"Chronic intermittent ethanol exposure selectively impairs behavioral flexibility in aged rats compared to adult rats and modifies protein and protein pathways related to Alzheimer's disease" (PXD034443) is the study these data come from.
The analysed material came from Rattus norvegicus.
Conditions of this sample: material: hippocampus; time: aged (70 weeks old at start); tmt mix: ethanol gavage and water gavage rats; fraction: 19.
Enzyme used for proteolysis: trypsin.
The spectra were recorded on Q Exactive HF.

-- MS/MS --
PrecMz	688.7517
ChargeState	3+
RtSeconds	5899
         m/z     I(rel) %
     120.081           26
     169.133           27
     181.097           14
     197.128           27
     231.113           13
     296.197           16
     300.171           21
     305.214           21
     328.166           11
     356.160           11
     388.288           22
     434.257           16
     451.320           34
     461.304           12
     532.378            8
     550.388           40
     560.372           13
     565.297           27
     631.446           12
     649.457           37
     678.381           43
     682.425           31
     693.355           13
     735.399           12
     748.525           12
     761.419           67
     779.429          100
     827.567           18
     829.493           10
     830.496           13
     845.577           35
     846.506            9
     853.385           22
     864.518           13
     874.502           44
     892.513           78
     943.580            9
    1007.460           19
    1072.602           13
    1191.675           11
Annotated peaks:
120.081: Imm-F
169.133: internal PV-CO
181.097: internal PT[Dehydrated]
197.128: internal PV
231.113: internal T[Dehydrated]F
296.197: internal PVV
305.214: cleaved tag
328.166: internal PT[Dehydrated]F
434.257: b1
451.320: y1
532.378: y2-H2O
550.388: y2
565.297: b2
631.446: y3-H2O
649.457: y3
678.381: b3
748.525: y4
761.419: b4-H2O
779.429: b4
845.577: y5
864.518: a5
874.502: b5-H2O
892.513: b5
1072.602: b7
Assignment: [TMTpro]-EMLTLPT[Dehydrated]FPVVVK[TMTpro] (confidence 85%)
Chemical formula: C86[13C]14H164N16[15N]4O23S | Theoretical neutral mass: 2063.2350 Da | Precursor mass error: -0.8 ppm | Explained intensity: 75% | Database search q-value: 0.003 | Protein's organism: Rattus norvegicus | Precursor neutral mass: 2063.233 Da | Order not fixed by the main ion series: P6-T7